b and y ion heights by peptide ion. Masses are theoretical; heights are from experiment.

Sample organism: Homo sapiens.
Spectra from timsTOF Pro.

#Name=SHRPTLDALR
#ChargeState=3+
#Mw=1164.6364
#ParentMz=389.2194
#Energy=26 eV
m/z,intensidade %,atribuição
474.267,100,y4
359.240,56,y3
539.809,45,y9 2+
785.452,34,y7
225.098,33,b2
346.696,25,b6 2+
471.280,21,y8 2+
294.179,20,y5 2+
381.199,19,b3
688.399,18,y6
290.154,17,b5 2+
587.351,16,y5
404.209,13,b7 2+
288.203,10,y2
579.300,9,b5
807.411,8,b7

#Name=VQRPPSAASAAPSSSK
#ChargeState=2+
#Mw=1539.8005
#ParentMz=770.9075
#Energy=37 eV
m/z,intensidade %,atribuição
505.262,100,y5
576.299,89,y6
384.235,85,b3
734.368,74,y8
321.177,73,y3
805.405,70,y9
234.145,60,y2
1036.553,56,b11
965.516,49,b10
894.479,37,b9
876.442,33,y10
665.373,30,b6
963.474,28,y11
807.447,12,b8

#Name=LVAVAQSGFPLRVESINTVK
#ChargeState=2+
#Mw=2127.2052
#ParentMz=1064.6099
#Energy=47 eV
m/z,intensidade %,atribuição
461.272,100,y4
284.197,76,b3
1255.737,68,y11
246.181,63,y2
454.302,54,b5
582.361,54,b6
1239.721,43,b12
669.393,41,b7
661.388,37,y6
873.483,24,b9
383.265,10,b4

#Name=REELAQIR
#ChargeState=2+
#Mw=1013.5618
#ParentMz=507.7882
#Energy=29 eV
m/z,intensidade %,atribuição
599.315,100,b5
727.373,84,b6
286.151,83,b2
858.468,81,y7
729.425,78,y6
600.383,61,y5
528.278,48,b4
840.457,48,b7
415.194,36,b3
487.299,34,y4

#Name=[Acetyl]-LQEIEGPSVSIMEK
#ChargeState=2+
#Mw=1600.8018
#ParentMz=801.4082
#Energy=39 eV
m/z,intensidade %,atribuição
655.330,100,b5
793.412,61,y7
1082.536,57,b10
995.504,53,b9
607.312,45,y5
1326.661,37,b12

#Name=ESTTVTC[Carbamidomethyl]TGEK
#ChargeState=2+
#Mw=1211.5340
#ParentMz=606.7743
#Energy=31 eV
m/z,intensidade %,atribuição
695.303,100,y6
333.177,61,y3
619.293,56,b6
794.371,38,y7
434.225,33,y4
996.467,32,y9
594.255,28,y5
895.419,12,y8

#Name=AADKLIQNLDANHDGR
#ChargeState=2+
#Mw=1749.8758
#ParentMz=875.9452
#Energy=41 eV
m/z,intensidade %,atribuição
499.287,100,b5
669.306,87,y6
612.372,73,b6
598.269,64,y5
1011.460,60,y9
1139.519,56,y10
740.430,50,b7
1082.584,50,b10
484.226,49,y4
386.203,48,b4
232.140,44,y2
784.333,42,y7
1252.603,42,y11
347.167,24,y3
967.557,24,b9
1519.750,21,b14
854.473,20,b8
897.417,20,y8
1365.687,10,y12
258.108,9,b3
1267.664,9,b12

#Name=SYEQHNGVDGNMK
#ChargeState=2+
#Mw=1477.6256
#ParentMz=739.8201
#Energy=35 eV
m/z,intensidade %,atribuição
645.263,100,b5
508.204,91,b4
380.145,64,b3
449.218,53,y4
663.313,49,y6
1228.537,48,y11
816.327,40,b7
971.436,39,y9
834.377,38,y8
720.334,37,y7
564.245,12,y5
915.396,12,b8
759.306,11,b6